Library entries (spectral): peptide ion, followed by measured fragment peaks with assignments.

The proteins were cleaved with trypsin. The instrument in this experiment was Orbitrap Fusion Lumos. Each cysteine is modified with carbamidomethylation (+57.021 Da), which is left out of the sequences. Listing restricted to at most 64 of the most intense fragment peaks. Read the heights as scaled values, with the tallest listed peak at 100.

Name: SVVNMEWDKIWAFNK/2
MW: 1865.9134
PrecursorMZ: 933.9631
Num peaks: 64
120.080 20 immonium F
129.102 54 y1-H2O
130.065 5
130.086 9 y1-NH3
147.112 16 y1
159.091 14 immonium W
159.113 100 a2
170.092 8
178.213 17
187.107 89 b2
209.091 8
214.118 39 internal VN
218.095 12 internal NM-CO
226.118 20
229.064 6
231.146 5
233.093 5 internal ME-CO
241.154 8
244.128 26 y2-NH3
246.090 21 internal NM
258.123 8 internal WA
261.090 12 internal ME
261.155 59 y2
286.176 19 b3
298.115 7
300.171 9 internal IW
313.188 5 internal VVN
345.165 9
372.222 5 a4
373.187 5
375.134 16 internal NME
391.201 7 y3-NH3
400.217 20 b4
408.222 37 y3
414.179 5
429.183 6
430.205 8 internal WDK
455.260 9
474.204 8 internal VNME
479.260 37 y4
531.260 11 b5
562.208 6
614.335 5
642.279 5
643.267 6 b6-NH3
665.339 65 y5
672.342 7
761.399 8 y6-NH3
778.420 11 y6
800.403 8
803.372 5
841.408 9
906.519 24 y7
917.417 9
929.443 7
1009.479 10
1016.493 8
1021.545 21 y8
1096.510 8
1203.584 9
1207.614 29 y9
1336.662 12 y10
1468.683 9
1581.746 6 y12
Posterior probability: 99%